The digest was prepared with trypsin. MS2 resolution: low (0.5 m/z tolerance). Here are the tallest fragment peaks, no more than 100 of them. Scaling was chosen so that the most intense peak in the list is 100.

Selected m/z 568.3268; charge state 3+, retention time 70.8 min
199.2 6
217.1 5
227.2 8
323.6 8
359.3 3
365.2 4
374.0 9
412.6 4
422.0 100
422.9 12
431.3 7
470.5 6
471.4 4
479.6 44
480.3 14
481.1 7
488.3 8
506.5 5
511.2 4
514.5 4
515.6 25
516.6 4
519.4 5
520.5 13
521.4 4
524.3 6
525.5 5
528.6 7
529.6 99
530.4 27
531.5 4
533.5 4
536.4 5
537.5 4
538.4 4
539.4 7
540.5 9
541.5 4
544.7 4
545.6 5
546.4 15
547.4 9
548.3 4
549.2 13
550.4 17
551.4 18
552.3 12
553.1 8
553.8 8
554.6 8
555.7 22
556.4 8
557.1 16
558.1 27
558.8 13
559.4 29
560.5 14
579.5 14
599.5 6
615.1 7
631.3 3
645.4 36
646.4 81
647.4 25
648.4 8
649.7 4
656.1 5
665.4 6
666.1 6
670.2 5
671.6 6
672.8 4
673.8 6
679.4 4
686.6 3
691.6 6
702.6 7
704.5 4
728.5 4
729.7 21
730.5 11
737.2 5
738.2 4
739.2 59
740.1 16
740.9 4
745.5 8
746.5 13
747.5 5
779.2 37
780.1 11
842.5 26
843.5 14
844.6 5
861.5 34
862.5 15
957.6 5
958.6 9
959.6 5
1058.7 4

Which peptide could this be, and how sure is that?
1) ILFTAVTDPVSAELVK (99%)

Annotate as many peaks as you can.
- a2+, 199.2
- b2+, 227.2
- y3+, 359.3
- y8++, 422.0
- b8++, 431.3
- y9++, 479.6
- y4+, 488.3
- b10-H2O++, 520.5
- b10++, 529.6
- b5+, 546.4
- y5+, 559.4
- y5+ M+1, 560.5
- y11++, 579.5
- b6+, 645.4
- y6+, 646.4
- y6+ M+1, 647.4
- b14++, 729.7
- y14++, 739.2
- y7+, 745.5
- b7+, 746.5
- b7+ M+1, 747.5
- b15++, 779.2
- y8+, 842.5
- b8+, 861.5
- b8+ M+1, 862.5
- y9+, 957.6
- b9+, 958.6
- b9+ M+1, 959.6
- y10+, 1058.7

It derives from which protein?
ABC transporter substrate-binding protein (NCTC8184_00580, A0AB38VJA4, Streptococcus agalactiae), residues 123 to 138 (not unique: other genes encoding it, 4).

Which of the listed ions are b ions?
b2, b5, b6, b7, b8, b9, b10, b14 and b15.

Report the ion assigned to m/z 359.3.
The ion y3+ accounts for m/z 359.3: the last 3 residues (LVK), charge 1+.